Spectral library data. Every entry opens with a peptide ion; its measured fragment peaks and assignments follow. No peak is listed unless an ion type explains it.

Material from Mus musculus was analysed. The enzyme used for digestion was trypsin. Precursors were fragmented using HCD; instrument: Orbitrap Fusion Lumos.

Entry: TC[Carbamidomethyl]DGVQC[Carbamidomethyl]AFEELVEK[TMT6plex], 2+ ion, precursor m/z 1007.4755
[133.043]=13 [Imm-C(cam)]
[230.170]=55 [cleaved tag]
[262.086]=24 [b2]
[333.086]=26 [int C[Carbamidomethyl]DG]
[376.276]=100 [y1]
[377.113]=24 [b3]
[434.134]=26 [b4]
[505.318]=85 [y2]
[515.192]=15 [b5-18]
[604.387]=64 [y3]
[717.471]=57 [y4]
[846.514]=45 [y5]
[975.556]=40 [y6]
[1122.625]=40 [y7]
[1123.627]=53 [y7 M+1]
[1193.661]=31 [y8]
[1194.663]=35 [y8 M+1]
[1353.690]=26 [y9]
Assignment confidence: confident

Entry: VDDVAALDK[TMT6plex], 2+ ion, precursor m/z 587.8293
[143.082]=2 [int AA]
[143.118]=6 [int VA-28]
[171.113]=10 [int VA]
[187.108]=27 [a2]
[203.066]=2 [int DD-28]
[215.103]=31 [b2]
[230.170]=28 [cleaved tag]
[231.061]=8 [int DD]
[242.150]=5 [int VAA]
[256.166]=1 [int AAL]
[286.140]=11 [int DVA]
[302.135]=6 [a3]
[312.119]=6 [b3-18]
[330.130]=100 [b3]
[357.177]=4 [int DVAA]
[359.250]=2 [y1-17]
[376.276]=84 [y1]
[401.167]=23 [int DDVA]
[401.203]=12 [a4]
[429.198]=4 [b4]
[472.240]=2 [a5]
[473.293]=2 [y2-18]
[474.277]=1 [y2-17]
[491.303]=73 [y2]
[500.236]=3 [b5]
[604.387]=73 [y3]
[657.413]=2 [y4-18]
[675.424]=84 [y4]
[728.450]=2 [y5-18]
[746.461]=99 [y5]
[845.529]=8 [y6]
[960.555]=5 [y7]
[1075.584]=3 [y8]
Assignment confidence: confident